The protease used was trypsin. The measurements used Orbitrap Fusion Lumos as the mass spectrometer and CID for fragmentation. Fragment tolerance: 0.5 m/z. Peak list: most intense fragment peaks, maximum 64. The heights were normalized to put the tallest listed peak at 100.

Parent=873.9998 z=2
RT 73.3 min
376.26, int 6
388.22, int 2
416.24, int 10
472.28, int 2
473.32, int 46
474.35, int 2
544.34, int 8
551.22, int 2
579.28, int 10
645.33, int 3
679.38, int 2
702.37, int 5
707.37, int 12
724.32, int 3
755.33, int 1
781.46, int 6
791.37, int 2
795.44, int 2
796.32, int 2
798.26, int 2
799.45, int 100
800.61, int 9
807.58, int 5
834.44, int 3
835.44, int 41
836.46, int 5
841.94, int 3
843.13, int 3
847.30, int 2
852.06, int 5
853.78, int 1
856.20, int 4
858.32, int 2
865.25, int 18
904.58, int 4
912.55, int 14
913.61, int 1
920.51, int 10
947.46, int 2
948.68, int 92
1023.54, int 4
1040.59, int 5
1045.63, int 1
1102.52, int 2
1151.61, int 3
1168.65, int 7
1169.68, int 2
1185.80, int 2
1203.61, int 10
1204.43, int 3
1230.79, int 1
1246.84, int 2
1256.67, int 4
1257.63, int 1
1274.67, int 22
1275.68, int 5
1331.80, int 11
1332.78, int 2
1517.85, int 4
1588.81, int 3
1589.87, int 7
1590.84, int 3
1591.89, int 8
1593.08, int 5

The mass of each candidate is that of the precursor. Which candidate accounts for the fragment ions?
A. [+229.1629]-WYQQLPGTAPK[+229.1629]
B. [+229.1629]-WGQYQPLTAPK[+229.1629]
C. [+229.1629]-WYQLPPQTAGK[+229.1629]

Final answer: A, [+229.1629]-WYQQLPGTAPK[+229.1629].

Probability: 99%
Interpreted peaks: {"y1": 376.26, "a1": 388.22, "b1": 416.24, "y2": 473.32, "y2+i": 474.35, "y3": 544.34, "a2": 551.22, "b2": 579.28, "y4": 645.33, "a3": 679.38, "y5": 702.37, "b3": 707.37, "y6-H2O": 781.46, "y6": 799.45, "y6+i": 800.61, "b4": 835.44, "b4+i": 836.46, "parent-H2O^2": 865.25, "y7": 912.55, "y7+i": 913.61, "a5": 920.51, "b5": 948.68, "y8-NH3": 1023.54, "y8": 1040.59, "b6": 1045.63, "b7": 1102.52, "y9-NH3": 1151.61, "y9": 1168.65, "y9+i": 1169.68, "b8": 1203.61, "b8+i": 1204.43, "b9-H2O": 1256.67, "b9": 1274.67, "b9+i": 1275.68, "y10": 1331.80, "y10+i": 1332.78}